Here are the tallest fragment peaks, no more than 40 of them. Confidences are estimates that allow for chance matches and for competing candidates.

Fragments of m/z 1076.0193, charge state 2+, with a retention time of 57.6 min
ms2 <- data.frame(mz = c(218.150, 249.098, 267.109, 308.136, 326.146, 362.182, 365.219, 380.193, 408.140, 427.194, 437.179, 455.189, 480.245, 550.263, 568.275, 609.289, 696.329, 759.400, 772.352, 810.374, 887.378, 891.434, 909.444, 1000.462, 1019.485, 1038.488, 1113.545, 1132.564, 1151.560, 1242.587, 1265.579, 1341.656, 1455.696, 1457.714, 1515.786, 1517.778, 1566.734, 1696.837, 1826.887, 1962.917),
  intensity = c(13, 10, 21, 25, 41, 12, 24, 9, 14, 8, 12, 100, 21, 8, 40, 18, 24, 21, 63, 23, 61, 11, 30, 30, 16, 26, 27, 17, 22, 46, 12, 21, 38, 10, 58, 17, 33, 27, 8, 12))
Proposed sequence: TSHELQNVELIDYEDFAK, high, 99%
Mods: none
Molecular formula: C95H143N23O34
Monoisotopic mass: 2150.0168 Da
Precursor error: +3.4 ppm
Share of listed intensity explained: 83%
From protein: Pyruvate:ferredoxin (Flavodoxin) oxidoreductase (nifJ, A0AAE6IUL6)
Measured neutral mass: 2150.024 Da
Order taken from the database: T1-H3, A17-K18
Matched peaks: 218.15 is y2, 249.10 is int. HE-H2O, 267.11 is int. HE, 308.14 is b3-H2O, 326.15 is b3, 362.18 is int. HEL-H2O, 365.22 is y3, 380.19 is int. HEL, 408.14 is int. DYE, 427.19 is a4, 437.18 is b4-H2O, 455.19 is b4, 480.25 is y4, 550.26 is b5-H2O, 568.28 is b5, 609.29 is y5, 696.33 is b6, 772.35 is y6, 810.37 is b7, 887.38 is y7, 891.43 is b8-H2O, 909.44 is b8, 1000.46 is y8, 1038.49 is b9, 1113.55 is y9, 1151.56 is b10, 1242.59 is y10, 1341.66 is y11, 1455.70 is y12, 1566.73 is y13-NH3, 1696.84 is y14

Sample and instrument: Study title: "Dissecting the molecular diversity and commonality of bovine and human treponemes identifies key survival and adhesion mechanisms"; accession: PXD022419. Recorded for this sample: organism: Treponema phagedenis; material: cell pellet. The digestion used trypsin. These spectra were measured on Q Exactive.